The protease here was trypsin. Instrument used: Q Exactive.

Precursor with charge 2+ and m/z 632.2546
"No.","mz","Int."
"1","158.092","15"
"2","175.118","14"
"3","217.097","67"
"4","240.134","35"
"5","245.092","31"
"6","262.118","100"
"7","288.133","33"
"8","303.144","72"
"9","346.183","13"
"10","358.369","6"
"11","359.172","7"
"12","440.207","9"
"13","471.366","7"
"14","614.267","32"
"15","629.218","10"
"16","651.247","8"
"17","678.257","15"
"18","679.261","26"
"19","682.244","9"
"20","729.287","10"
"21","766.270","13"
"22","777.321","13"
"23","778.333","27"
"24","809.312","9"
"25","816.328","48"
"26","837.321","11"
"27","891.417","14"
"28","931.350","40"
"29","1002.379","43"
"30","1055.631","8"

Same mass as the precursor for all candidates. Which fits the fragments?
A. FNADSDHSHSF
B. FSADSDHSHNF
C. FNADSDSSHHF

C

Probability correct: 0.99
Marked peaks: 245.092: b2-17, 262.118: b2, 303.144: y2, 440.207: y3, 614.267: y5, 729.287: y6, 816.328: y7, 931.350: y8, 1002.379: y9